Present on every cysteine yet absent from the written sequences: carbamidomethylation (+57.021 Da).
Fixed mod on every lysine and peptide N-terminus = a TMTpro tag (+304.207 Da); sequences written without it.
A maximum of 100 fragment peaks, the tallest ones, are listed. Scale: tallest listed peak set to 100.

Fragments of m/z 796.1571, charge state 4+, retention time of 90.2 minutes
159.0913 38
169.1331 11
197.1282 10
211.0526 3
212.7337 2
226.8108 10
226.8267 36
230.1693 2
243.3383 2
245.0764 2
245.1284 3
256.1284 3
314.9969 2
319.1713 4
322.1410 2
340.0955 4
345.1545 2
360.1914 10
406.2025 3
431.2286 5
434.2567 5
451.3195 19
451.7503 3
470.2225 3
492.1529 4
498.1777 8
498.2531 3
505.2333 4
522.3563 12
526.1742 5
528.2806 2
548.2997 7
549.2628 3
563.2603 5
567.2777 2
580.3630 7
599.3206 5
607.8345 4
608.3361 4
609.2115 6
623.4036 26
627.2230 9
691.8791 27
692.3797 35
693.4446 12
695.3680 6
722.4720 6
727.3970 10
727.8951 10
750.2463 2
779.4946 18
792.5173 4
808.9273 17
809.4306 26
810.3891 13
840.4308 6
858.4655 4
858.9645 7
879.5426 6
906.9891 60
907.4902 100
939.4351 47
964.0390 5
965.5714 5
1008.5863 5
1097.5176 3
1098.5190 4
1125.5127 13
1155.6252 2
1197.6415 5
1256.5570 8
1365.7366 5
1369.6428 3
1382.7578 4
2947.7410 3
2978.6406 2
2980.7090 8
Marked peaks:
* 319.1713 = y3 +GSR
* 505.2333 = y5 +GE
* 607.8345 = y11²⁺
* 1382.7578 = y13 +PA
* 691.8791 = y13²⁺
* 727.3970 = y14²⁺ +A
* 808.9273 = y15²⁺ +Y
* 858.4655 = y16²⁺ +V
* 906.9891 = y17²⁺ +P
* 434.2567 = b1 +E
* 548.2997 = b2 +N
* 695.3680 = b3 +F
* 810.3891 = b4 +D
* 939.4351 = b5 +E
* 1125.5127 = b6 +W
* 1256.5570 = b7 +M
* 1369.6428 = b8 +I
* 840.4308 = y8-NH3
* 1197.6415 = y11-NH3
* 599.3206 = y11-NH3²⁺
* 1365.7366 = y13-NH3
* 1097.5176 = a6
* 360.1914 = int PVY
* 431.2286 = int PVYA
* 528.2806 = int PVYAP
* 159.0913 = imm(W)
* 608.3361 = y11²⁺+i
* 692.3797 = y13²⁺+i
* 727.8951 = y14²⁺+i
* 809.4306 = y15²⁺+i
* 858.9645 = y16²⁺+i
* 907.4902 = y17²⁺+i
Interpretation: ENFDEWMIPVYAPAPFIPVRGEGSR (prob. 99%)
Modifications: only the fixed ones
Theoretical neutral mass: 3180.6027 Da
Explained intensity: 63%
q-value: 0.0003
Neutral mass: 3180.599 Da
Order taken from the database: P13-A14, P15-R20, G21-E22, G23-R25

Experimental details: Digested with trypsin. The experiment used Orbitrap Fusion Lumos as its mass spectrometer.